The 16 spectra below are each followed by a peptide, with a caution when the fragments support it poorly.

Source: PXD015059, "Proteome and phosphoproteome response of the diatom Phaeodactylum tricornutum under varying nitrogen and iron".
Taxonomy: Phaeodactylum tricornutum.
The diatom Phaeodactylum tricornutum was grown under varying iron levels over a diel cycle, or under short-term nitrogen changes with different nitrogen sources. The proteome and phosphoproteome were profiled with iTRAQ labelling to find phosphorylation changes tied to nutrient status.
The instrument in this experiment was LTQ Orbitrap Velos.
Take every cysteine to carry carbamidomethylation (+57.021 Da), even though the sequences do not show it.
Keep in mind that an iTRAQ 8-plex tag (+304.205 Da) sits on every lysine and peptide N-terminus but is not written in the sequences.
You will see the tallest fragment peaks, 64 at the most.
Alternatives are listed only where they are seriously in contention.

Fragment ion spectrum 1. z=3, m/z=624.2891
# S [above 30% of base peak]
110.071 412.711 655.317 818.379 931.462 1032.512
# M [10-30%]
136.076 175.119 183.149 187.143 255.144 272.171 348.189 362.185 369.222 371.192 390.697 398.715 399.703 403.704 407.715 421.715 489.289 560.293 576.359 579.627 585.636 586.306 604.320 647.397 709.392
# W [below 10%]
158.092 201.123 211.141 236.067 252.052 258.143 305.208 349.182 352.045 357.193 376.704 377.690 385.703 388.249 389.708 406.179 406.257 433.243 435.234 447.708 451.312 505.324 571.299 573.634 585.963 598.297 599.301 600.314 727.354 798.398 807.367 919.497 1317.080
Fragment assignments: 175.119 is y_1, 272.171 is y_2, 435.234 is y_3, 598.297 is y_4, 655.317 is y_5, 818.379 is y_6, 931.462 is y_7, 1032.512 is y_8, 406.257 is b_1, 158.092 is y_1-NH3, 255.144 is y_2-NH3, 604.320 is b_3-H3PO4, 371.192 is b_4-H3PO4²⁺, 421.715 is b_5-H3PO4²⁺, 110.071 is immonium H, 136.076 is immonium Y, 305.208 is whole tag
Peptide: TT(ph)DHTIYGYYPR [highly likely]; else T(ph)TDHTIYGYYPR [less likely]
Modified residues: phosphorylation on T2 | Precursor mass error: -8.0 ppm

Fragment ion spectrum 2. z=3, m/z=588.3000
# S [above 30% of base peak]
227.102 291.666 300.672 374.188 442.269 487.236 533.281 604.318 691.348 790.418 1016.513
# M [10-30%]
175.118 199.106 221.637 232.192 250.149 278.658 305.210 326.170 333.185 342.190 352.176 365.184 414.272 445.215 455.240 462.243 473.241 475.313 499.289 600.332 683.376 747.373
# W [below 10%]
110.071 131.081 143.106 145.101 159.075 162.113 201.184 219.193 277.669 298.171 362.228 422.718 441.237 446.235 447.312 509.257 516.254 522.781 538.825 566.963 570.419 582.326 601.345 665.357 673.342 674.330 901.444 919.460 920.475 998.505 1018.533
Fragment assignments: 175.118 is y_1, 446.235 is y_3, 533.281 is y_4, 604.318 is y_5, 516.254 is y_4-NH3, 673.342 is y_6-H3PO4, 998.505 is y_9-H3PO4, 305.210 is whole tag
Peptide: SAFGIVP(ox)S(ph)ASRDR [about even]; else S(ph)AFGIVP(ox)SASRDR [less likely]

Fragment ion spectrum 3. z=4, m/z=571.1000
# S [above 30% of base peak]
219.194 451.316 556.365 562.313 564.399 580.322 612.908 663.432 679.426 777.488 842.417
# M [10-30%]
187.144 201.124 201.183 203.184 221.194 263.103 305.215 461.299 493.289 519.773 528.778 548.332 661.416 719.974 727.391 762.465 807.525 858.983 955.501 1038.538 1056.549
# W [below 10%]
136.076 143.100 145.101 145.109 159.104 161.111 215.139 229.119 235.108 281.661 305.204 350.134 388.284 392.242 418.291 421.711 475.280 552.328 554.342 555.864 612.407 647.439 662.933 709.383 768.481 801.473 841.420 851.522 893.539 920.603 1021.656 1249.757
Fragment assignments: 451.316 is y_1, 564.399 is y_2, 679.426 is y_3, 556.365 is y_4²⁺, 612.908 is y_5²⁺, 663.432 is y_6²⁺, 719.974 is y_7²⁺, 777.488 is y_8²⁺, 392.242 is b_1, 493.289 is b_2, 580.322 is b_3, 727.391 is b_4, 842.417 is b_5, 955.501 is b_6, 1056.549 is b_7, 801.473 is b_9²⁺, 858.983 is b_10²⁺, 661.416 is y_3-H2O, 768.481 is y_8-H2O²⁺, 475.280 is b_2-H2O, 562.313 is b_3-H2O, 709.383 is b_4-H2O, 1038.538 is b_7-H2O, 552.328 is a_3, 187.144 is internal LT-CO, 201.124 is internal DL-CO, 215.139 is internal LT, 229.119 is internal DL, 235.108 is internal SF, 263.103 is internal FD, 350.134 is internal SFD, 548.332 is internal KD, 647.439 is internal TIK, 762.465 is internal TIKD, 305.215 is whole tag
Peptide: STSFDLTIKDLK at M+1 [highly likely]
Modified residues: only the fixed ones

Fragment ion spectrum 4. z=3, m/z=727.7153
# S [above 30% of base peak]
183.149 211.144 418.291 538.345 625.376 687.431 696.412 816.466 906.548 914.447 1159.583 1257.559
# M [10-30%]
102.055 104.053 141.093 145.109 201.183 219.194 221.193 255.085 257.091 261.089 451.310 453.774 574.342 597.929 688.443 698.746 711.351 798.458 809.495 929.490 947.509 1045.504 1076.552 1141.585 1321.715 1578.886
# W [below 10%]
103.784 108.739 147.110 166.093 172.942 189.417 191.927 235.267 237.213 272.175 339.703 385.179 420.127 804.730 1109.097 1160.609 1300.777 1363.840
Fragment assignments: 451.310 is y_1, 538.345 is y_2, 625.376 is y_3, 696.412 is y_4, 809.495 is y_5, 906.548 is y_6, 453.774 is y_6²⁺, 418.291 is b_1, 914.447 is b_5, 339.703 is y_4-H2O²⁺, 574.342 is b_3-H3PO4, 687.431 is b_4-H3PO4, 816.466 is b_5-H3PO4, 947.509 is b_6-H3PO4, 1076.552 is b_7-H3PO4, 1257.559 is b_8-H2O, 183.149 is internal PI-CO, 211.144 is internal PI, 261.089 is internal EM, 102.055 is immonium E, 104.053 is immonium M, 688.443 is b_4-H3PO4 isotope
Peptide: ISS(ph)IEMETPIASSK [more likely than not]; else IS(ph)SIEMETPIASSK [less likely]

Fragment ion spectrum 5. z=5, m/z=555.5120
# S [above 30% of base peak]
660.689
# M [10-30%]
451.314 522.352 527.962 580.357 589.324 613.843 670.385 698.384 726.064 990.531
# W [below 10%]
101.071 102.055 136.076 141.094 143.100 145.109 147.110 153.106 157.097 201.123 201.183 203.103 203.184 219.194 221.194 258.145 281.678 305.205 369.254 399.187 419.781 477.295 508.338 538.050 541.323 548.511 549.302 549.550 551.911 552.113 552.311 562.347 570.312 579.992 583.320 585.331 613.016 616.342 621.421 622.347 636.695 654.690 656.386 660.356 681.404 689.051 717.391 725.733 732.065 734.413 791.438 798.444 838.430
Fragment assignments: 451.314 is y_1, 580.357 is y_2, 681.404 is y_3, 369.254 is b_1²⁺, 419.781 is b_2²⁺, 541.323 is b_5²⁺, 791.438 is b_9²⁺, 527.962 is b_9³⁺, 589.324 is b_11³⁺, 622.347 is b_12³⁺, 990.531 is b_13²⁺, 660.689 is b_13³⁺, 698.384 is b_14³⁺, 732.065 is b_15³⁺, 562.347 is y_2-H2O, 281.678 is y_2-H2O²⁺, 838.430 is y_12-NH3²⁺, 551.911 is parent-H2O⁵⁺, 552.113 is parent-NH3⁵⁺, 399.187 is internal PSVD, 101.071 is immonium Q, 102.055 is immonium E, 552.311 is parent-NH3⁵⁺ isotope
Peptide: KTGGEDRTQPSVDLTEK [almost certain]
Modified residues: only the fixed ones | Precursor mass error: -5.4 ppm

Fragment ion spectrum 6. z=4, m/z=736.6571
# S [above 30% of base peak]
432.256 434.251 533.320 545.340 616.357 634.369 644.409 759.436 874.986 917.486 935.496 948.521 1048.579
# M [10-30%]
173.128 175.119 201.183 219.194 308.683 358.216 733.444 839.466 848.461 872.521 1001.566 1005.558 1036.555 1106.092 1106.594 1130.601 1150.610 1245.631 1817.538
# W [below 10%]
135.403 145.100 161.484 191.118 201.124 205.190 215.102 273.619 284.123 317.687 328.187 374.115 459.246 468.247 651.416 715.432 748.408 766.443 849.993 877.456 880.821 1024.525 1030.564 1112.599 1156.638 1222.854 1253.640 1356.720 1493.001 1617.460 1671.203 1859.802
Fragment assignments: 175.119 is y_1, 432.256 is y_4, 545.340 is y_5, 644.409 is y_6, 759.436 is y_7, 872.521 is y_8, 1001.566 is y_9, 1130.601 is y_10, 1245.631 is y_11, 839.466 is y_12²⁺, 874.986 is y_13²⁺, 948.521 is y_14²⁺, 1106.092 is y_17²⁺, 434.251 is b_1, 533.320 is b_2, 634.369 is b_3, 733.444 is b_4, 848.461 is b_5, 935.496 is b_6, 1048.579 is b_7, 849.993 is b_10²⁺, 1036.555 is b_13²⁺, 1150.610 is b_15²⁺, 1112.599 is y_10-H2O, 616.357 is b_3-H2O, 715.432 is b_4-H2O, 917.486 is b_6-H2O, 1030.564 is b_7-H2O, 173.128 is internal VT-CO, 201.124 is internal VT, 215.102 is internal VD, 328.187 is internal IDV, 374.115 is internal DEQ(deam), 651.416 is internal FAK, 748.408 is internal AKDE, 766.443 is internal FAKD, 1106.594 is y_17²⁺ isotope
Peptide: EVTVDSIFAKDEQ(deam)IDVLGVTR [highly likely]
Modified residues: deamidation on Q13 | Precursor mass error: -2.3 ppm

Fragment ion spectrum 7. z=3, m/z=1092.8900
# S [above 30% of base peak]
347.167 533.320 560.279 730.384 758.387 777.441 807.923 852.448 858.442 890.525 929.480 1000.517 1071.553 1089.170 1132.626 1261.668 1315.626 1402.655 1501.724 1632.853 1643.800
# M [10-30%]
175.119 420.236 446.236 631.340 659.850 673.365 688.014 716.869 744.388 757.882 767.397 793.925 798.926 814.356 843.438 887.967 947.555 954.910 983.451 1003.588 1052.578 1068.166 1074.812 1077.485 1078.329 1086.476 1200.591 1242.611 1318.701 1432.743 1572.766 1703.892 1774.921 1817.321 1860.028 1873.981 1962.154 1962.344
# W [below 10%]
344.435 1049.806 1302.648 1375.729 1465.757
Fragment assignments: 175.119 is y_1, 347.167 is y_3, 446.236 is y_4, 560.279 is y_5, 673.365 is y_6, 730.384 is y_7, 858.442 is y_8, 929.480 is y_9, 1000.517 is y_10, 1071.553 is y_11, 1200.591 is y_12, 1315.626 is y_13, 1402.655 is y_14, 1501.724 is y_15, 1572.766 is y_16, 1643.800 is y_17, 420.236 is b_1, 533.320 is b_2, 777.441 is b_4, 890.525 is b_5, 947.555 is b_6, 1132.626 is b_8, 1261.668 is b_9, 1318.701 is b_10, 1375.729 is b_11, 1432.743 is b_12, 1632.853 is b_14, 1703.892 is b_15, 1774.921 is b_16, 1873.981 is b_17
Peptide: DLPFIGGQEGGGTVAAVSDEAAAQGINVGDR at M+1 [almost certain]
Modified residues: only the fixed ones

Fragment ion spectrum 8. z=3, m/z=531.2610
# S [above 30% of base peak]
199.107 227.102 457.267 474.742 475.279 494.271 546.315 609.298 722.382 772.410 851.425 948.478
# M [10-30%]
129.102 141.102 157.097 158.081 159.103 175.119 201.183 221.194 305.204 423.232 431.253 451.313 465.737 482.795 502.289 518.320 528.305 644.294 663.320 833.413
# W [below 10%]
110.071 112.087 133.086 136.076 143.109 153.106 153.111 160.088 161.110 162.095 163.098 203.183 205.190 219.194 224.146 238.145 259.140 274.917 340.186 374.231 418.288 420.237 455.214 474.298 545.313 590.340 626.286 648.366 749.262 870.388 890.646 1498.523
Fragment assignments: 175.119 is y_1, 423.232 is y_3, 494.271 is y_4, 609.298 is y_5, 722.382 is y_6, 851.425 is y_7, 948.478 is y_8, 474.742 is y_8²⁺, 644.294 is b_3, 870.388 is b_5, 259.140 is y_2-NH3, 833.413 is y_7-H2O, 465.737 is y_8-H2O²⁺, 475.279 is b_2-H3PO4, 546.315 is b_3-H3PO4, 626.286 is b_3-H2O, 772.410 is b_5-H3PO4, 199.107 is internal PE-CO, 227.102 is internal PE, 340.186 is internal PEI, 455.214 is internal PEID, 112.087 is immonium R-NH3
Peptide: S(ph)TAPEIDAFTR [highly likely]
Modified residues: phosphorylation on S1 | Precursor mass error: +0.9 ppm

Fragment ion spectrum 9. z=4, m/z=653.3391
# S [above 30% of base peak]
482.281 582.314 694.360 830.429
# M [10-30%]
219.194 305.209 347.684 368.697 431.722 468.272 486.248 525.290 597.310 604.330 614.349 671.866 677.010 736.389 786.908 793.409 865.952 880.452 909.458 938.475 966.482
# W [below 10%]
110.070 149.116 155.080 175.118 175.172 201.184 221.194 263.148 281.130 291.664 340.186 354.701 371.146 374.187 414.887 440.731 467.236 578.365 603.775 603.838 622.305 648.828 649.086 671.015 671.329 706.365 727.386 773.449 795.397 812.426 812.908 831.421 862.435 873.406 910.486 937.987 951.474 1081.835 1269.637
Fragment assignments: none
Peptide: no reliable match

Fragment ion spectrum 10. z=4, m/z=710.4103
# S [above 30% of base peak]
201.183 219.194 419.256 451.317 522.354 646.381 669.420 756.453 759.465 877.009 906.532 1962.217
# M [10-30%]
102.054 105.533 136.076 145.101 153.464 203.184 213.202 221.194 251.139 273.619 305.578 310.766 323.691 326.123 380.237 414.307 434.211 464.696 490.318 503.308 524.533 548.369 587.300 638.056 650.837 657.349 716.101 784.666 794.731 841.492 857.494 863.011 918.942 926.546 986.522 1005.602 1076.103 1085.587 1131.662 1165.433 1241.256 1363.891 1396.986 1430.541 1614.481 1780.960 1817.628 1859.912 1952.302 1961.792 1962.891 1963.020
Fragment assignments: 451.317 is y_1, 522.354 is y_2, 669.420 is y_3, 756.453 is y_4, 857.494 is y_5, 419.256 is b_1, 646.381 is b_3, 759.465 is b_4, 906.532 is b_5, 1005.602 is b_6, 841.492 is b_9²⁺, 877.009 is b_10²⁺, 926.546 is b_11²⁺, 1076.103 is b_14-H2O²⁺, 102.054 is immonium E
Peptide: NVQIFVEKDAVETSFAK at M+1 [almost certain]
Modified residues: only the fixed ones

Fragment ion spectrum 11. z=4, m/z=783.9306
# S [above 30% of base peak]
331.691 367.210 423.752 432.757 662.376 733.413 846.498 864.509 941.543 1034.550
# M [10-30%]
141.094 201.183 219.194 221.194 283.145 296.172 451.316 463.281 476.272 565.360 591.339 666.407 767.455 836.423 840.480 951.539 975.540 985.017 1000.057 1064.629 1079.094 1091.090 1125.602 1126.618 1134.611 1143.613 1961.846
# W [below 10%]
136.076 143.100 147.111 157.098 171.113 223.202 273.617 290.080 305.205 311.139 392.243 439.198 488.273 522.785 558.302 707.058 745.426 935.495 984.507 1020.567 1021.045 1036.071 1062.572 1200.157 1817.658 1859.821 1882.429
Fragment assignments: 451.316 is y_1, 565.360 is y_2, 666.407 is y_3, 767.455 is y_4, 864.509 is y_5, 432.757 is y_5²⁺, 951.539 is y_6, 476.272 is y_6²⁺, 1064.629 is y_7, 1000.057 is y_13²⁺, 1079.094 is y_15²⁺, 1143.613 is y_16²⁺, 1200.157 is y_17²⁺, 392.243 is b_1, 463.281 is b_2, 591.339 is b_3, 662.376 is b_4, 733.413 is b_5, 846.498 is b_6, 975.540 is b_7, 1062.572 is b_8, 840.480 is b_12²⁺, 985.017 is b_14²⁺, 1034.550 is b_15²⁺, 1091.090 is b_16²⁺, 1134.611 is b_17²⁺, 423.752 is y_5-H2O²⁺, 1125.602 is b_17-H2O²⁺, 290.080 is internal CE
Peptide: SAQAAIESAGGKCEVLSPTTNK at M+1 [almost certain]
Modified residues: only the fixed ones

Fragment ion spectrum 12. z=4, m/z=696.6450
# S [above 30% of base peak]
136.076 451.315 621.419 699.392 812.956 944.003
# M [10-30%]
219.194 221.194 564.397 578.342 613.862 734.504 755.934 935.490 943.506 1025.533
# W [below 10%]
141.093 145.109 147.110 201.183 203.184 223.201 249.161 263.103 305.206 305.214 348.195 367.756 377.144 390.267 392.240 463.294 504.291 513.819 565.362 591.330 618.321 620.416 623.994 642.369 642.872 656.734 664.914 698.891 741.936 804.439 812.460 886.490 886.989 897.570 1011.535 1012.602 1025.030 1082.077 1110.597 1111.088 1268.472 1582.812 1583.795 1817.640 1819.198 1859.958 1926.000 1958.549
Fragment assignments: 451.315 is y_1, 564.397 is y_2, 621.419 is y_3, 734.504 is y_4, 367.756 is y_4²⁺, 897.570 is y_5, 1012.602 is y_6, 392.240 is b_1, 463.294 is b_3²⁺, 513.819 is b_4²⁺, 578.342 is b_5²⁺, 613.862 is b_6²⁺, 642.369 is b_7²⁺, 699.392 is b_8²⁺, 755.934 is b_9²⁺, 812.956 is b_10²⁺, 886.490 is b_11²⁺, 944.003 is b_12²⁺, 1025.533 is b_13²⁺, 1082.077 is b_14²⁺, 1110.597 is b_15²⁺, 804.439 is b_10-NH3²⁺, 935.490 is b_12-NH3²⁺, 263.103 is internal FD, 377.144 is internal NFD, 136.076 is immonium Y, 305.214 is whole tag, 642.872 is b_7²⁺ isotope, 886.989 is b_11²⁺ isotope, 1111.088 is b_15²⁺ isotope
Peptide: STKTEAGNLNFDYLGLK [almost certain]
Modified residues: only the fixed ones | Precursor mass error: -4.5 ppm

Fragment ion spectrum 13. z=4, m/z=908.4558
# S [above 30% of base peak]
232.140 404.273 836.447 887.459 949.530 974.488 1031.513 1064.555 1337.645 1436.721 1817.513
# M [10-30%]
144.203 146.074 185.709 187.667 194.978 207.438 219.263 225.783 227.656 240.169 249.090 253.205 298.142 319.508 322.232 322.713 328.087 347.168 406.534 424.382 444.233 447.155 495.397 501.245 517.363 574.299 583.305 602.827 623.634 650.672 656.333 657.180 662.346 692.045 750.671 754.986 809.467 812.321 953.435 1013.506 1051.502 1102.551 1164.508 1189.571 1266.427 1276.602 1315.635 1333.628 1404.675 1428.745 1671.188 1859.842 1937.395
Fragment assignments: 232.140 is y_2, 347.168 is y_3, 662.346 is y_6, 887.459 is y_8, 444.233 is y_8²⁺, 974.488 is y_9, 1031.513 is y_10, 1102.551 is y_11, 1189.571 is y_12, 1276.602 is y_13, 1333.628 is y_14, 1404.675 is y_15, 404.273 is b_1, 517.363 is b_2, 836.447 is b_5, 949.530 is b_6, 1064.555 is b_7, 1337.645 is b_10, 1436.721 is b_11, 1013.506 is y_10-H2O, 1315.635 is y_14-H2O, 249.090 is internal M(ox)T
Peptide: VIM(ox)GDIDTGDVLM(ox)TSEVLAGSSAGSPQTTLDGR at M+1 [almost certain]
Modified residues: oxidation on M3 and oxidation on M13

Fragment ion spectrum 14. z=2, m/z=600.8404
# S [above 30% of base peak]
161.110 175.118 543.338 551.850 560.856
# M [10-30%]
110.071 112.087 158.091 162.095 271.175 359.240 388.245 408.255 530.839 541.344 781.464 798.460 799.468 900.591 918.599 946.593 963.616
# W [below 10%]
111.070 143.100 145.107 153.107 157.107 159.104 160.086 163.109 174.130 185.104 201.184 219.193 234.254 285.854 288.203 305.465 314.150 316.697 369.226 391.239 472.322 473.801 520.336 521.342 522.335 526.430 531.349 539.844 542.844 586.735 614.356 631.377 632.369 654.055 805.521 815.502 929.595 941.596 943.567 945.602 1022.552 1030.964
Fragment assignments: 175.118 is y_1, 288.203 is y_2, 359.240 is y_3, 472.322 is y_4, 157.107 is y_1-H2O, 158.091 is y_1-NH3, 271.175 is y_2-NH3, 541.344 is y_5-H3PO4, 631.377 is b_4-H3PO4, 815.502 is b_6-H3PO4, 551.850 is parent-H3PO4²⁺, 112.087 is immonium R-NH3
Peptide: SVAS(ph)LALR [about even]; else S(ph)VASLALR [less likely]

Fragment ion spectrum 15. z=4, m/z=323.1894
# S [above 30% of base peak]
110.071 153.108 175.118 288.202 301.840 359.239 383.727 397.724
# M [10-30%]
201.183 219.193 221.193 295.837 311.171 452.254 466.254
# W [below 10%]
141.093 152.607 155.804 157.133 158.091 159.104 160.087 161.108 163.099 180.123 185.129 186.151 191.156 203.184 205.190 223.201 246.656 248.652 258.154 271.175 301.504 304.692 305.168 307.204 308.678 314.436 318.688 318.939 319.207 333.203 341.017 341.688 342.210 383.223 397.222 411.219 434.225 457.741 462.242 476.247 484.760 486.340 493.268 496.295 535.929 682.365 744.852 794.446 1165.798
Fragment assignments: 175.118 is y_1, 288.202 is y_2, 359.239 is y_3, 180.123 is y_3²⁺, 496.295 is y_4, 248.652 is y_4²⁺, 682.365 is y_6, 341.688 is y_6²⁺, 304.692 is b_2²⁺, 333.203 is b_3²⁺, 794.446 is b_4, 397.724 is b_4²⁺, 466.254 is b_5²⁺, 311.171 is b_5³⁺, 158.091 is y_1-NH3, 271.175 is y_2-NH3, 342.210 is y_3-NH3, 411.219 is y_7-NH3²⁺, 457.741 is b_5-NH3²⁺, 493.268 is b_6-NH3²⁺, 318.688 is parent-H2O⁴⁺, 157.133 is internal AL-CO, 185.129 is internal AL, 110.071 is immonium H, 318.939 is parent-H2O⁴⁺ isotope
Peptide: FRGEHALR [almost certain]
Modified residues: only the fixed ones | Precursor mass error: -1.7 ppm

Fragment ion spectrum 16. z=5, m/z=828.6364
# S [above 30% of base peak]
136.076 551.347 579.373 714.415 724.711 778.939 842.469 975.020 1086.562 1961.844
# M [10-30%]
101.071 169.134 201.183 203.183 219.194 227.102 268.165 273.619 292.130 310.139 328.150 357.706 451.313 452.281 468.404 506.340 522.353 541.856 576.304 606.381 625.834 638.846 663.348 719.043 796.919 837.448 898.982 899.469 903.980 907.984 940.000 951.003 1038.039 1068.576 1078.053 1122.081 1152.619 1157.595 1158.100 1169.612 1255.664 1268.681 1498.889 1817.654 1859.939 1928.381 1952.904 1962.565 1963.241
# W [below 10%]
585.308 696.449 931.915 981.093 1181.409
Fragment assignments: 451.313 is y_1, 522.353 is y_2, 579.373 is y_3, 506.340 is y_4²⁺, 541.856 is y_5²⁺, 606.381 is y_6²⁺, 778.939 is y_9²⁺, 951.003 is y_12²⁺, 663.348 is y_13³⁺, 1038.039 is y_14²⁺, 1086.562 is y_15²⁺, 724.711 is y_15³⁺, 1122.081 is y_16²⁺, 1157.595 is y_17²⁺, 1255.664 is y_19²⁺, 837.448 is y_19³⁺, 452.281 is b_1, 551.347 is b_2, 714.415 is b_3, 842.469 is b_4, 1068.576 is b_6, 1169.612 is b_7, 1268.681 is b_8, 898.982 is y_11-NH3²⁺, 1078.053 is y_15-NH3²⁺, 227.102 is internal PE, 268.165 is internal PVA, 292.130 is internal YQ, 310.139 is internal PET-H2O, 328.150 is internal PET, 101.071 is immonium Q, 136.076 is immonium Y, 899.469 is y_11-NH3²⁺ isotope, 1158.100 is y_17²⁺ isotope
Peptide: FVYQPETVSTATPVAAPSSSQEESEEAKGAK at M+1 [almost certain]
Modified residues: only the fixed ones